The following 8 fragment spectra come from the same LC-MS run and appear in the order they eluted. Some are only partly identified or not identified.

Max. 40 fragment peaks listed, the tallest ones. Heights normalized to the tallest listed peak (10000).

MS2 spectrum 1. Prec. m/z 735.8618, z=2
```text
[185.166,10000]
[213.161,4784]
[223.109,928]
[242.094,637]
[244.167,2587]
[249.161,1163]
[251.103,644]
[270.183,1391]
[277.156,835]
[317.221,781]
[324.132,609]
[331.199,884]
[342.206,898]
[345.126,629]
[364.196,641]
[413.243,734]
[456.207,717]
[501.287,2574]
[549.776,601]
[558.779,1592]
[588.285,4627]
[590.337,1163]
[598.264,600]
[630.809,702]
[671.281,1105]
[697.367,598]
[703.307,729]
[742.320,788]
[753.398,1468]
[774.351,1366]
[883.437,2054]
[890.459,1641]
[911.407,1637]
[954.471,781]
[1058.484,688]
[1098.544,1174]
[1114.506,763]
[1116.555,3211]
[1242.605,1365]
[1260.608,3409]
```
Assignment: VLEAFHADPC(+57.02)SPK
Match confidence: 99%
Backbone bonds with an ion: 9 of 12; Termini: one end was not made by the enzyme
Labelled peaks:
```text
[185.166,10000] = a2
[213.161,4784] = b2
[223.109,928] = unassigned
[242.094,637] = unassigned
[244.167,2587] = y2
[249.161,1163] = unassigned
[251.103,644] = unassigned
[270.183,1391] = unassigned
[277.156,835] = unassigned
[317.221,781] = unassigned
[324.132,609] = int(HAD)
[331.199,884] = y3
[342.206,898] = b3
[345.126,629] = int(PC(+57.02)S)
[364.196,641] = unassigned
[413.243,734] = b4
[456.207,717] = y8++
[501.287,2574] = unassigned
[549.776,601] = unassigned
[558.779,1592] = unassigned
[588.285,4627] = y5
[590.337,1163] = unassigned
[598.264,600] = unassigned
[630.809,702] = unassigned
[671.281,1105] = unassigned
[697.367,598] = b6
[703.307,729] = y6
[742.320,788] = unassigned
[753.398,1468] = unassigned
[774.351,1366] = y7
[883.437,2054] = b8
[890.459,1641] = unassigned
[911.407,1637] = y8
[954.471,781] = unassigned
[1058.484,688] = y9
[1098.544,1174] = unassigned
[1114.506,763] = unassigned
[1116.555,3211] = unassigned
[1242.605,1365] = unassigned
[1260.608,3409] = unassigned
```

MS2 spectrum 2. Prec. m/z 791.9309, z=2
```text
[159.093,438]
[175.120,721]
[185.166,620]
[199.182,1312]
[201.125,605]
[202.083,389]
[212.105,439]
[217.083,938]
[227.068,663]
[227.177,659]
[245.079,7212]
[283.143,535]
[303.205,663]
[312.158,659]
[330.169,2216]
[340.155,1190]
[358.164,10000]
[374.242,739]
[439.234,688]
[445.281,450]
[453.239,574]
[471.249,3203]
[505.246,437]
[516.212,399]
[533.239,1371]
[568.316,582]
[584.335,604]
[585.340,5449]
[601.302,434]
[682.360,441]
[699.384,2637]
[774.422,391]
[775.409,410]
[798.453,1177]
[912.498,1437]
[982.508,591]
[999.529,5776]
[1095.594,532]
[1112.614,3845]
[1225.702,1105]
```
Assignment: (+42.01)-SDIIISNVNPNAGVK
Match confidence: 85%
Backbone bonds with an ion: 10 of 14
Labelled peaks:
```text
[159.093,438] = unassigned
[175.120,721] = unassigned
[185.166,620] = unassigned
[199.182,1312] = int(II-CO)
[201.125,605] = int(IS)
[202.083,389] = int(SN)
[212.105,439] = int(NP)
[217.083,938] = a2
[227.068,663] = b2-H2O
[227.177,659] = int(II)
[245.079,7212] = b2
[283.143,535] = int(PNA)
[303.205,663] = y3
[312.158,659] = unassigned
[330.169,2216] = a3
[340.155,1190] = b3-H2O
[358.164,10000] = b3
[374.242,739] = y4
[439.234,688] = int(PNAGV)
[445.281,450] = unassigned
[453.239,574] = b4-H2O
[471.249,3203] = b4
[505.246,437] = unassigned
[516.212,399] = unassigned
[533.239,1371] = unassigned
[568.316,582] = y6-NH3
[584.335,604] = b5
[585.340,5449] = y6
[601.302,434] = unassigned
[682.360,441] = y7-NH3
[699.384,2637] = y7
[774.422,391] = unassigned
[775.409,410] = unassigned
[798.453,1177] = y8
[912.498,1437] = y9
[982.508,591] = y10-NH3
[999.529,5776] = y10
[1095.594,532] = y11-NH3
[1112.614,3845] = y11
[1225.702,1105] = y12
```

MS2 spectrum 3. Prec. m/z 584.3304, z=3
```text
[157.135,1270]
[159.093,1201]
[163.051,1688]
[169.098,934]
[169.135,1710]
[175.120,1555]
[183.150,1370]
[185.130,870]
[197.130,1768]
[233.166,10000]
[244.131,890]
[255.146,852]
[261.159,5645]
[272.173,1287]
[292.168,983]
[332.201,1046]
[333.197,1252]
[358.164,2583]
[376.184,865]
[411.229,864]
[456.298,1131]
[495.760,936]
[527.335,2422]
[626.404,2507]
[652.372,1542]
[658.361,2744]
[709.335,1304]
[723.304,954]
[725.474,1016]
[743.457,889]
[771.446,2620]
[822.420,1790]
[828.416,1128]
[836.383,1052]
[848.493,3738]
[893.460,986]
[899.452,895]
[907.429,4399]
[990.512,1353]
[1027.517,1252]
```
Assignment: KIDGPFIMPVVDKYK as its M+1 isotope
Match confidence: 55%
Labelled peaks:
```text
[157.135,1270] = unassigned
[159.093,1201] = unassigned
[163.051,1688] = unassigned
[169.098,934] = unassigned
[169.135,1710] = unassigned
[175.120,1555] = unassigned
[183.150,1370] = unassigned
[185.130,870] = unassigned
[197.130,1768] = unassigned
[233.166,10000] = unassigned
[244.131,890] = unassigned
[255.146,852] = unassigned
[261.159,5645] = unassigned
[272.173,1287] = unassigned
[292.168,983] = y2-H2O
[332.201,1046] = unassigned
[333.197,1252] = unassigned
[358.164,2583] = unassigned
[376.184,865] = unassigned
[411.229,864] = unassigned
[456.298,1131] = unassigned
[495.760,936] = unassigned
[527.335,2422] = unassigned
[626.404,2507] = unassigned
[652.372,1542] = y5
[658.361,2744] = b6
[709.335,1304] = unassigned
[723.304,954] = unassigned
[725.474,1016] = unassigned
[743.457,889] = unassigned
[771.446,2620] = b7
[822.420,1790] = unassigned
[828.416,1128] = unassigned
[836.383,1052] = unassigned
[848.493,3738] = y7
[893.460,986] = unassigned
[899.452,895] = unassigned
[907.429,4399] = unassigned
[990.512,1353] = unassigned
[1027.517,1252] = unassigned
```

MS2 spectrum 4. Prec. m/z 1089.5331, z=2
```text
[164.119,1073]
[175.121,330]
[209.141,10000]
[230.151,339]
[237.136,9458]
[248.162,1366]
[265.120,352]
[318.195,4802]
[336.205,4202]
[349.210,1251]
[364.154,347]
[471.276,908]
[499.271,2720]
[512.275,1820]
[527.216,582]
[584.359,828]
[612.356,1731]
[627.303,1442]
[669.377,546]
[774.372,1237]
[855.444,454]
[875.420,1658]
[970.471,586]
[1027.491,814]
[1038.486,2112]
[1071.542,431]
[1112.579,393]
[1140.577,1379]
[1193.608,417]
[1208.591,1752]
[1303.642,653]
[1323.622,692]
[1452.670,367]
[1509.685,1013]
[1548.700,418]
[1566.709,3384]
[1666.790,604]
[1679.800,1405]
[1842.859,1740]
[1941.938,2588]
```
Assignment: HVVYLGGQ(+0.98)DGIYTFDYTTK
Match confidence: 99%
Backbone bonds with an ion: 16 of 18; Protein match: Ommochrome-binding protein-like (A0A8R2QZG2); Position in protein: 107-125
Labelled peaks:
```text
[164.119,1073] = unassigned
[175.121,330] = unassigned
[209.141,10000] = a2
[230.151,339] = y2-H2O
[237.136,9458] = b2
[248.162,1366] = y2
[265.120,352] = int(YT)
[318.195,4802] = b3-H2O
[336.205,4202] = b3
[349.210,1251] = y3
[364.154,347] = int(TFD)
[471.276,908] = a4
[499.271,2720] = b4
[512.275,1820] = y4
[527.216,582] = int(YTFD)
[584.359,828] = a5
[612.356,1731] = b5
[627.303,1442] = y5
[669.377,546] = b6
[774.372,1237] = y6
[855.444,454] = b8
[875.420,1658] = y7
[970.471,586] = b9
[1027.491,814] = b10
[1038.486,2112] = y8
[1071.542,431] = unassigned
[1112.579,393] = a11
[1140.577,1379] = b11
[1193.608,417] = unassigned
[1208.591,1752] = y10
[1303.642,653] = b12
[1323.622,692] = y11
[1452.670,367] = y12
[1509.685,1013] = y13
[1548.700,418] = y14-H2O
[1566.709,3384] = y14
[1666.790,604] = b15
[1679.800,1405] = y15
[1842.859,1740] = y16
[1941.938,2588] = y17
```

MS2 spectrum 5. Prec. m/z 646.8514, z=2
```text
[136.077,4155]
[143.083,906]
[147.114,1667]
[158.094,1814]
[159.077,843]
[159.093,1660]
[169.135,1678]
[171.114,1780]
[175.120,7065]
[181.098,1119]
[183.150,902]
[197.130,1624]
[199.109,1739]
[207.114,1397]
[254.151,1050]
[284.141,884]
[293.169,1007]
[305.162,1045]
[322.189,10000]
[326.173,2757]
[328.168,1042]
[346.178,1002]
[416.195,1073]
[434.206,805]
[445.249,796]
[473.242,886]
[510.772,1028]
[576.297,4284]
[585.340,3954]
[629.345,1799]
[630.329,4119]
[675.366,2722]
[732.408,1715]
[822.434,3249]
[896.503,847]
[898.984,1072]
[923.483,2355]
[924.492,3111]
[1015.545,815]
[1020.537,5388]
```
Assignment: ASLPTFVGALC(+57.02)R as its M+1 isotope
Match confidence: 99%
Backbone bonds with an ion: 7 of 11
Labelled peaks:
```text
[136.077,4155] = unassigned
[143.083,906] = unassigned
[147.114,1667] = unassigned
[158.094,1814] = y1-NH3
[159.077,843] = b2
[159.093,1660] = unassigned
[169.135,1678] = unassigned
[171.114,1780] = unassigned
[175.120,7065] = y1
[181.098,1119] = unassigned
[183.150,902] = unassigned
[197.130,1624] = unassigned
[199.109,1739] = unassigned
[207.114,1397] = unassigned
[254.151,1050] = b3-H2O
[284.141,884] = unassigned
[293.169,1007] = unassigned
[305.162,1045] = unassigned
[322.189,10000] = unassigned
[326.173,2757] = unassigned
[328.168,1042] = int(PTF-H2O)
[346.178,1002] = int(PTF)
[416.195,1073] = unassigned
[434.206,805] = unassigned
[445.249,796] = int(PTFV)
[473.242,886] = unassigned
[510.772,1028] = y9++
[576.297,4284] = y5
[585.340,3954] = unassigned
[629.345,1799] = unassigned
[630.329,4119] = unassigned
[675.366,2722] = y6
[732.408,1715] = unassigned
[822.434,3249] = y7
[896.503,847] = unassigned
[898.984,1072] = unassigned
[923.483,2355] = y8
[924.492,3111] = y8 iso1
[1015.545,815] = unassigned
[1020.537,5388] = y9
```

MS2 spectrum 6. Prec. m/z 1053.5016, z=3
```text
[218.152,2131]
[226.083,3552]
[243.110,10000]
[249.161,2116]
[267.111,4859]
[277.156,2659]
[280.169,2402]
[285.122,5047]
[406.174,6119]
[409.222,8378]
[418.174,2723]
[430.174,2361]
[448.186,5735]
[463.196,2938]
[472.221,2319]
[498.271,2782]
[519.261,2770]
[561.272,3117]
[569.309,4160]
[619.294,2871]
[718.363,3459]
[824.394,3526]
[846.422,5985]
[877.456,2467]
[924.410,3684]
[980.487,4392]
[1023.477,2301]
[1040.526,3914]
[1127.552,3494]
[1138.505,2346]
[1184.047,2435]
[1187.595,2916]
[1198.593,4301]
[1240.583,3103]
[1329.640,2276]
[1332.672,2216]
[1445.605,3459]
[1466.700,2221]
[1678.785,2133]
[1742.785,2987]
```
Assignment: LAAGGGAAPGPGYFVQPTVFC(+57.02)DVTDDM(+15.99)DIAK as its M+2 isotope
Match confidence: 90%
Backbone bonds with an ion: 11 of 30; Protein match: Mitochondrial aldehyde dehydrogenase (733015, Q1HPM7); Position in protein: 380-410
Labelled peaks:
```text
[218.152,2131] = y2
[226.083,3552] = unassigned
[243.110,10000] = int(AGGG)
[249.161,2116] = unassigned
[267.111,4859] = unassigned
[277.156,2659] = unassigned
[280.169,2402] = unassigned
[285.122,5047] = unassigned
[406.174,6119] = unassigned
[409.222,8378] = b6-H2O
[418.174,2723] = unassigned
[430.174,2361] = unassigned
[448.186,5735] = unassigned
[463.196,2938] = unassigned
[472.221,2319] = int(PGPGY)
[498.271,2782] = b7
[519.261,2770] = unassigned
[561.272,3117] = unassigned
[569.309,4160] = b8
[619.294,2871] = int(PGPGYF)
[718.363,3459] = unassigned
[824.394,3526] = unassigned
[846.422,5985] = unassigned
[877.456,2467] = b12
[924.410,3684] = y8
[980.487,4392] = unassigned
[1023.477,2301] = y9
[1040.526,3914] = b13
[1127.552,3494] = unassigned
[1138.505,2346] = y10
[1184.047,2435] = unassigned
[1187.595,2916] = b14
[1198.593,4301] = unassigned
[1240.583,3103] = unassigned
[1329.640,2276] = unassigned
[1332.672,2216] = unassigned
[1445.605,3459] = y12
[1466.700,2221] = unassigned
[1678.785,2133] = y15-CH4SO
[1742.785,2987] = y15
```

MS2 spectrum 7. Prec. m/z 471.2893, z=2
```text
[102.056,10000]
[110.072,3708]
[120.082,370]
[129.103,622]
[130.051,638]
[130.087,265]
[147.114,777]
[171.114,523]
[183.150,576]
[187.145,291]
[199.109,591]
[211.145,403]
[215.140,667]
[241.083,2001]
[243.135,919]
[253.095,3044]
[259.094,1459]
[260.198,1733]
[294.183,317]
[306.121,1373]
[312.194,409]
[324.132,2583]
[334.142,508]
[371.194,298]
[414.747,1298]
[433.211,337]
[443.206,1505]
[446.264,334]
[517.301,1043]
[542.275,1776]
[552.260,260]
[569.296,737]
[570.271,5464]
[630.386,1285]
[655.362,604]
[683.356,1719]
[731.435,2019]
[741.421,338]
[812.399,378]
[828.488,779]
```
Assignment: LPTLAADLK
Match confidence: 99%
Backbone bonds with an ion: 7 of 8; Termini: one end was not made by the enzyme
Labelled peaks:
```text
[102.056,10000] = unassigned
[110.072,3708] = unassigned
[120.082,370] = unassigned
[129.103,622] = y1-H2O
[130.051,638] = unassigned
[130.087,265] = y1-NH3
[147.114,777] = y1
[171.114,523] = unassigned
[183.150,576] = a2
[187.145,291] = unassigned
[199.109,591] = unassigned
[211.145,403] = b2
[215.140,667] = unassigned
[241.083,2001] = unassigned
[243.135,919] = unassigned
[253.095,3044] = unassigned
[259.094,1459] = unassigned
[260.198,1733] = y2
[294.183,317] = b3-H2O
[306.121,1373] = unassigned
[312.194,409] = b3
[324.132,2583] = unassigned
[334.142,508] = unassigned
[371.194,298] = int(LAAD)
[414.747,1298] = y8++
[433.211,337] = unassigned
[443.206,1505] = unassigned
[446.264,334] = y4
[517.301,1043] = y5
[542.275,1776] = unassigned
[552.260,260] = unassigned
[569.296,737] = int(PTLAAD)
[570.271,5464] = unassigned
[630.386,1285] = y6
[655.362,604] = unassigned
[683.356,1719] = unassigned
[731.435,2019] = y7
[741.421,338] = unassigned
[812.399,378] = unassigned
[828.488,779] = y8
```

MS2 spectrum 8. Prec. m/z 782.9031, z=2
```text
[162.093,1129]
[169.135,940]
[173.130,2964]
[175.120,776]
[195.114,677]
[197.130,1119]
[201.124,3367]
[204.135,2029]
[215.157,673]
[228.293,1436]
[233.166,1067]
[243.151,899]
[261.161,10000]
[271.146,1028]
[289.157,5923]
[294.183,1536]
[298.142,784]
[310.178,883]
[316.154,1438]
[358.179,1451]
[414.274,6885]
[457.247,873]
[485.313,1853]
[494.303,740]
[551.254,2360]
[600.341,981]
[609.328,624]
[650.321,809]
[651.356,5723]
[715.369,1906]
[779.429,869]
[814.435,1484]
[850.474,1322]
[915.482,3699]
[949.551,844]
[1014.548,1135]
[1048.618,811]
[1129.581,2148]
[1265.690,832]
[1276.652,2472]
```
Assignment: (+42.01)-VFFDVTVDDAPLGK
Match confidence: 80%
Labelled peaks:
```text
[162.093,1129] = unassigned
[169.135,940] = unassigned
[173.130,2964] = int(VT-CO)
[175.120,776] = unassigned
[195.114,677] = unassigned
[197.130,1119] = unassigned
[201.124,3367] = int(VT)
[204.135,2029] = y2
[215.157,673] = unassigned
[228.293,1436] = unassigned
[233.166,1067] = unassigned
[243.151,899] = unassigned
[261.161,10000] = a2
[271.146,1028] = b2-H2O
[289.157,5923] = b2
[294.183,1536] = unassigned
[298.142,784] = int(DVT-H2O)
[310.178,883] = unassigned
[316.154,1438] = int(DVT)
[358.179,1451] = unassigned
[414.274,6885] = y4
[457.247,873] = unassigned
[485.313,1853] = y5
[494.303,740] = unassigned
[551.254,2360] = b4
[600.341,981] = y6
[609.328,624] = unassigned
[650.321,809] = b5
[651.356,5723] = unassigned
[715.369,1906] = y7
[779.429,869] = unassigned
[814.435,1484] = y8
[850.474,1322] = unassigned
[915.482,3699] = y9
[949.551,844] = unassigned
[1014.548,1135] = y10
[1048.618,811] = unassigned
[1129.581,2148] = y11
[1265.690,832] = unassigned
[1276.652,2472] = y12
```

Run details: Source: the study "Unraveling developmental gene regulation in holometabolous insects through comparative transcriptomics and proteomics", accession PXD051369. Source organism: Bombyx mori. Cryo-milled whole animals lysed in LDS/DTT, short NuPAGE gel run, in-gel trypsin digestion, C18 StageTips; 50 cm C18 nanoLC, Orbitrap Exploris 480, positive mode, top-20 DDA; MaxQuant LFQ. Experimental condition: material: whole animal; time: egg, freshly laid (white); stage: egg. Enzyme used for proteolysis: trypsin. Acquisition: HCD on Orbitrap Exploris 480.